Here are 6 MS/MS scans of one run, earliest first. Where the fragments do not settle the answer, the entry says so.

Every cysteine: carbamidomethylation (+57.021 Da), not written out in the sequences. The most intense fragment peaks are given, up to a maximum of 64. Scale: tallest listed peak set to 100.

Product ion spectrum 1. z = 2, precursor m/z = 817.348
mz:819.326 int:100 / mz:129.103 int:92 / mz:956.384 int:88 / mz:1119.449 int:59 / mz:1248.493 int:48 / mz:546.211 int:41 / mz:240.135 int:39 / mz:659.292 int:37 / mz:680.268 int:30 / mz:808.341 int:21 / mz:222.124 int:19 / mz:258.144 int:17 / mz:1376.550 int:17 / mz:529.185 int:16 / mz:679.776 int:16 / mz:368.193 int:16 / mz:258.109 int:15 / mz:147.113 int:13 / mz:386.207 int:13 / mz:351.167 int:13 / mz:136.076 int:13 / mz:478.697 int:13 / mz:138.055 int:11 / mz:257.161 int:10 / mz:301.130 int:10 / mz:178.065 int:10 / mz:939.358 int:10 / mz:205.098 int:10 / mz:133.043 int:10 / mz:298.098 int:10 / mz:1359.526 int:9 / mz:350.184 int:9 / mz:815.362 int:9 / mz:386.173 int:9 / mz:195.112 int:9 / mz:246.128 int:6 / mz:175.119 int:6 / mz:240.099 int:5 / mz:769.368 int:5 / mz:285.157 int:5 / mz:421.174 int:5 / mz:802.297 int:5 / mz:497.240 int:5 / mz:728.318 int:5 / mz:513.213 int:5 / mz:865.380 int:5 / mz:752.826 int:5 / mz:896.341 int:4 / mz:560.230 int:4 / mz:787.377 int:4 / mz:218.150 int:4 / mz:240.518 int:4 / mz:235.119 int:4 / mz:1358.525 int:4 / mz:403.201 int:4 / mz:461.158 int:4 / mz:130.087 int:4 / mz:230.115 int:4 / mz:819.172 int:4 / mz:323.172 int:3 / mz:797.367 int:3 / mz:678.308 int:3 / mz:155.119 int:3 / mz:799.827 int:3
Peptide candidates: {"EKQEYHCICGN[-17.0265]GR": 0.70}
Precursor neutral mass: 1632.681 Da
What each peak is:
  133.043 immonium C(cam)
  136.076 immonium Y
  175.119 y1+
  230.115 int. QE-CO
  240.099 int. QE-H2O
  240.135 b2-H2O+
  257.161 int. KQ
  258.109 int. QE
  258.144 b2+
  298.098 int. HC
  301.130 int. YH
  368.193 b3-H2O+
  386.173 y4+
  386.207 b3+
  421.174 int. QEY
  461.158 int. YHC
  478.697 y8++
  497.240 b4-H2O+
  529.185 y5-NH3+
  546.211 y5+
  560.230 y9++
  659.292 y6+
  678.308 b5+
  679.776 y11-H2O++
  680.268 y11-NH3++
  752.826 y12++
  787.377 a6+
  797.367 b6-H2O+
  802.297 y7-NH3+
  808.341 prec-H2O++
  815.362 b6+
  819.326 y7+
  939.358 y8-NH3+
  956.384 y8+
  1119.449 y9+
  1358.525 y11-H2O+
  1359.526 y11-NH3+
  1376.550 y11+

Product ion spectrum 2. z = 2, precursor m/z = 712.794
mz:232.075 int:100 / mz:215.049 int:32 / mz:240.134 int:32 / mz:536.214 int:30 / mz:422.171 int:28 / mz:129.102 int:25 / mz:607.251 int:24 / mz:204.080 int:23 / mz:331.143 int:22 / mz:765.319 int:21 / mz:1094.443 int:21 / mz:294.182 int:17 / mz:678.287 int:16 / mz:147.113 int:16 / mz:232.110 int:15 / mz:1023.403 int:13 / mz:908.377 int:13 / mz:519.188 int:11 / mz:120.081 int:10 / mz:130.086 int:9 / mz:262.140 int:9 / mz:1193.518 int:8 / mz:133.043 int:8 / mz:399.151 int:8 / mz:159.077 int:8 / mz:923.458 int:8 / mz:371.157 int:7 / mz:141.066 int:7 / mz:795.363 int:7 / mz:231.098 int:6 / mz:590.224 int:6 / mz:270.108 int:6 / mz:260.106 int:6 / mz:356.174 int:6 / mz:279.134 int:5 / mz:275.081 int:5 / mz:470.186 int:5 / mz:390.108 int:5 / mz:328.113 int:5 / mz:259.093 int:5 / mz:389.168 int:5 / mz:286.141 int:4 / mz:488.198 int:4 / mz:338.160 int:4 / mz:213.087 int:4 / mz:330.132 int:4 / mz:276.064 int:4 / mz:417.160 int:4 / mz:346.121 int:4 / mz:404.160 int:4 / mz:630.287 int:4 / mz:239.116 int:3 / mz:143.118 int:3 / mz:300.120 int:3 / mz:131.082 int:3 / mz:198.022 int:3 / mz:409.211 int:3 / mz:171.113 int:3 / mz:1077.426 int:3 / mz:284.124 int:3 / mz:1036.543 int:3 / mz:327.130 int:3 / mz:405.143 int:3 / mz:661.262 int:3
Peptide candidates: {"ACVADE[+14.0157]SAANCDK": 0.90}
Modified residues: methylation on E6
Explained intensity: 73%
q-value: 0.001
Precursor neutral mass: 1423.573 Da
What each peak is:
  129.102 y1-H2O+
  130.086 y1-NH3+
  131.082 int. SA-CO
  133.043 immonium C(cam)
  141.066 int. SA-H2O
  143.118 int. VA-CO
  147.113 y1+
  159.077 int. SA
  171.113 int. VA
  204.080 a2+
  213.087 int. E[+14.0157]S-H2O
  231.098 int. E[+14.0157]S
  232.075 b2+
  232.110 int. CV-CO
  259.093 int. DE[+14.0157]
  260.106 int. CV
  262.140 y2+
  275.081 int. NC
  276.064 int. CD
  286.141 int. VAD
  330.132 int. ADE[+14.0157]
  331.143 b3+
  346.121 int. ANC
  390.108 int. NCD
  404.160 y3-H2O+
  405.143 y3-NH3+
  417.160 int. ADE[+14.0157]S
  422.171 y3+
  519.188 y4-NH3+
  536.214 y4+
  590.224 y5-NH3+
  607.251 y5+
  661.262 y6-NH3+
  678.287 y6+
  765.319 y7+
  908.377 y8+
  1023.403 y9+
  1077.426 y10-NH3+
  1094.443 y10+
  1193.518 y11+

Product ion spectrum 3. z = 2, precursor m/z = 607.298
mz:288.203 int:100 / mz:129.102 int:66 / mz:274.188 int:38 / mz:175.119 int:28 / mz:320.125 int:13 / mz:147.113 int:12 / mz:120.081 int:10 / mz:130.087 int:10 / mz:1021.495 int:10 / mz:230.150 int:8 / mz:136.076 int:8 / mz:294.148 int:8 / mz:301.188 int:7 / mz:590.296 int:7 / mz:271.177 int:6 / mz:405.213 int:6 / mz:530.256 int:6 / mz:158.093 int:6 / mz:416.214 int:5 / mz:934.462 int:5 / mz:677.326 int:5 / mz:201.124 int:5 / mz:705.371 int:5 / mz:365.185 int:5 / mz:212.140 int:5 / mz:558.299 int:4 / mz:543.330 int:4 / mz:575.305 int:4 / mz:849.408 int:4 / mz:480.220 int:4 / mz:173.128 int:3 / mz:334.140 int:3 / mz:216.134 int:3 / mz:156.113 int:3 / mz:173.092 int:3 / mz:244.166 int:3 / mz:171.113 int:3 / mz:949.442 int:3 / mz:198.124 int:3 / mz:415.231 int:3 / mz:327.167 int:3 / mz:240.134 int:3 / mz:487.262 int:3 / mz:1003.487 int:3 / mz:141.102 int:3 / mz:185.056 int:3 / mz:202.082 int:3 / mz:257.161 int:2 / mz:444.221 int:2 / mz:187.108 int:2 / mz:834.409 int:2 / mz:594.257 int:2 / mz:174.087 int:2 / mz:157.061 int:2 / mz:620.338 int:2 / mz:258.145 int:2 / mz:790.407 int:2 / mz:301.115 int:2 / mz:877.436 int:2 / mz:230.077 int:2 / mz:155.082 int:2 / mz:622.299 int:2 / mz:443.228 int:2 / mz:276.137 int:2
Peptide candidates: {"KSGSLFNN[+0.9840]AM[+15.9949]K": 0.60, "KSGSLFN[+0.9840]NAM[+15.9949]K": 0.05}
Precursor neutral mass: 1212.581 Da
What each peak is (best match):
  120.081 immonium F
  129.102 y1-H2O+
  130.087 y1-NH3+
  147.113 y1+
  198.124 b2-H2O+
  216.134 b2+
  230.150 y2-CH4SO+
  276.137 y2-H2O+
  294.148 y2+
  301.188 y3-CH4SO+
  365.185 y3+
  416.214 y4-CH4SO+
  480.220 y4+
  530.256 y5-CH4SO+
  594.257 y5+
  620.338 b6+
  677.326 y6-CH4SO+
  790.407 y7-CH4SO+
  849.408 b8+
  877.436 y8-CH4SO+
  934.462 y9-CH4SO+
  1003.487 b10-CH4SO+
  1021.495 y10-CH4SO+

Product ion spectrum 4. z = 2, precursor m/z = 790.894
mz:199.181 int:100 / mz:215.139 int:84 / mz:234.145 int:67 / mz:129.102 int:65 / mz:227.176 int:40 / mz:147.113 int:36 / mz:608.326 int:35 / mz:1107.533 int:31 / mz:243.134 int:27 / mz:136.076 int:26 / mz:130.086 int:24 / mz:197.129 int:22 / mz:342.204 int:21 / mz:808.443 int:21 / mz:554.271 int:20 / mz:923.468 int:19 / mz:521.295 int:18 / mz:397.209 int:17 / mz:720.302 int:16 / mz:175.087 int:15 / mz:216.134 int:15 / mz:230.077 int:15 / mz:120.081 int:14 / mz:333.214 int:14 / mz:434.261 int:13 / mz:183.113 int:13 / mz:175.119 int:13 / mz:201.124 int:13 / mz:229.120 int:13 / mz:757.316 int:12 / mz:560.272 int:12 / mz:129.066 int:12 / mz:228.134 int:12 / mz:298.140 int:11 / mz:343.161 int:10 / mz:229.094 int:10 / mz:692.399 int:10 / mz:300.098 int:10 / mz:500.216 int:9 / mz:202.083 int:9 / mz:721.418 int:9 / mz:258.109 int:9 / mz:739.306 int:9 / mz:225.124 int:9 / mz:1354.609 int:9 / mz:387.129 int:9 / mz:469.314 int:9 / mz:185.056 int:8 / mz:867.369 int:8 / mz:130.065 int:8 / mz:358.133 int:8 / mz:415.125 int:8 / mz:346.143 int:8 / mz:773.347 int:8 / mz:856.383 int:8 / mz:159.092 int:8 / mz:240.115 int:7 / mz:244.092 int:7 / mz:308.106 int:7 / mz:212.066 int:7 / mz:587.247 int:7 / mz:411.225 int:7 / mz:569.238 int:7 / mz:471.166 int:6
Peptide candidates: {"LLDNW[+15.9949]DSLSSTVSK": 0.75}
Precursor neutral mass: 1579.773 Da
What each peak is:
  129.102 y1-H2O+
  130.086 y1-NH3+
  147.113 y1+
  159.092 immonium W
  183.113 int. SL-H2O
  199.181 a2+
  201.124 int. SL
  202.083 int. DN-CO
  216.134 y2-H2O+
  227.176 b2+
  229.120 int. LD
  230.077 int. DN
  234.145 y2+
  333.214 y3+
  342.204 b3+
  343.161 int. LDN
  434.261 y4+
  521.295 y5+
  554.271 y10-H2O++
  608.326 y6+
  773.347 b6+
  808.443 y8+
  923.468 y9+
  1107.533 y10-H2O+
  1354.609 y12+

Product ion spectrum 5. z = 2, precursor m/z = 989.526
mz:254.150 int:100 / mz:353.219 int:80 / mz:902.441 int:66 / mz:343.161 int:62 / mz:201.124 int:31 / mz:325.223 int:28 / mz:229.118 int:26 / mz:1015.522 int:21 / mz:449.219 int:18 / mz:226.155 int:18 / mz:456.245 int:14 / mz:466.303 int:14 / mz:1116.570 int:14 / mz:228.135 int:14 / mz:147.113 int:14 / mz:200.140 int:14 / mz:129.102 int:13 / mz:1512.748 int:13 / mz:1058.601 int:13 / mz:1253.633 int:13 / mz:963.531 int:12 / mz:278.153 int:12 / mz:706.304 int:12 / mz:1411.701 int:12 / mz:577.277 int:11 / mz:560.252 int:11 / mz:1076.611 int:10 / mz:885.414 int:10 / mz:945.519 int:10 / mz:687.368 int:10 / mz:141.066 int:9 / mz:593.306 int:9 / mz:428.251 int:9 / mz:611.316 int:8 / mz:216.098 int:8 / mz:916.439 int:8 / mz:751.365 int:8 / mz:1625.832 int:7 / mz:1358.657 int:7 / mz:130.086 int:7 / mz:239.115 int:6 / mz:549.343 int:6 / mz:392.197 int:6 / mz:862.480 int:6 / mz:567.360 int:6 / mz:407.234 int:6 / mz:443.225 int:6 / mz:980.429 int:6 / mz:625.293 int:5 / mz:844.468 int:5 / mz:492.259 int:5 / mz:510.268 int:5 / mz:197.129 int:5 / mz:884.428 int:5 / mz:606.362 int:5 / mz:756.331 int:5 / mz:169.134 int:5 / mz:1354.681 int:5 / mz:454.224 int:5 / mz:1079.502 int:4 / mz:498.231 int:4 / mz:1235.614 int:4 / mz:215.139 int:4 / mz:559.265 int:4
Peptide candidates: {"[+26.0157]-GGIVLTGTHTLPVEQGNMK": 0.90}
Modified residues: an acetaldehyde adduct on the N-terminus
Explained intensity: 74%
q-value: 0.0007
Precursor neutral mass: 1977.037 Da
What each peak is:
  129.102 y1-H2O+
  130.086 y1-NH3+
  141.066 b2+
  147.113 y1+
  169.134 int. PV-CO
  197.129 int. PV
  201.124 int. VE-CO
  215.139 int. LT
  226.155 a3+
  229.118 int. VE
  239.115 int. TH
  254.150 b3+
  278.153 y2+
  325.223 a4+
  353.219 b4+
  392.197 y3+
  449.219 y4+
  466.303 b5+
  549.343 b6-H2O+
  560.252 y5-NH3+
  577.277 y5+
  606.362 b7-H2O+
  625.293 int. PVEQGN
  844.468 b9-H2O+
  862.480 b9+
  884.428 y8-H2O+
  885.414 y8-NH3+
  902.441 y8+
  945.519 b10-H2O+
  963.531 b10+
  1015.522 y9+
  1058.601 b11-H2O+
  1076.611 b11+
  1116.570 y10+
  1235.614 y11-H2O+
  1253.633 y11+
  1354.681 y12+
  1411.701 y13+
  1512.748 y14+
  1625.832 y15+

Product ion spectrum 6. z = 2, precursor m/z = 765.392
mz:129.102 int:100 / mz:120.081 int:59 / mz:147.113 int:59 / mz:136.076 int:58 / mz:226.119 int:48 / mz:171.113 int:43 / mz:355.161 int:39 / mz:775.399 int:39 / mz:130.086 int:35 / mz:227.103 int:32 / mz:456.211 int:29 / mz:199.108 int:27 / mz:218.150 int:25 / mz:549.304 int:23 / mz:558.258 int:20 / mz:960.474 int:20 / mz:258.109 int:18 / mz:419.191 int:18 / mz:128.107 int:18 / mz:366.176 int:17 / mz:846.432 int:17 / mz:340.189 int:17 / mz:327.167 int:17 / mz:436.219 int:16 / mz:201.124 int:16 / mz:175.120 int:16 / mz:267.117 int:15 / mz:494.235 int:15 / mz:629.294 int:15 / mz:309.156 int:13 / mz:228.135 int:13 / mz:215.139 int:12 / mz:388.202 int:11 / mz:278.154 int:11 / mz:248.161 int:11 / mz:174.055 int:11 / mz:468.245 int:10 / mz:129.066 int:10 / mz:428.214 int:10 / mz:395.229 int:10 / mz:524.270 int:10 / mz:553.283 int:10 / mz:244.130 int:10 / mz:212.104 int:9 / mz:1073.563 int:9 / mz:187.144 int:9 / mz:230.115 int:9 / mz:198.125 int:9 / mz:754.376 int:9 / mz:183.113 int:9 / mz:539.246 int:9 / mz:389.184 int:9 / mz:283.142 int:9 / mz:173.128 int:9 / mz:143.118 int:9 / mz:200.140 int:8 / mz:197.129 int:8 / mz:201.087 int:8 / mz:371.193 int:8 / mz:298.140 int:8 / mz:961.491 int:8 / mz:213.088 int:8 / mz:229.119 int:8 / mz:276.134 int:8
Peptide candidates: {"LN[+0.9840]HQLEGLAFQMK": 0.95}
Modified residues: deamidation on N2
Explained intensity: 32%
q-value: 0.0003
Precursor neutral mass: 1528.769 Da
What each peak is:
  120.081 immonium F
  129.102 y1-H2O+
  130.086 y1-NH3+
  147.113 y1+
  201.124 a2+
  229.119 b2+
  278.154 y2+
  366.176 b3+
  371.193 int. QLE
  388.202 y3-H2O+
  389.184 y3-NH3+
  428.214 int. QLEG
  494.235 b4+
  553.283 y4+
  960.474 b9-NH3+

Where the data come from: Digestion was done with trypsin. Fragmentation: HCD; instrument: Q Exactive.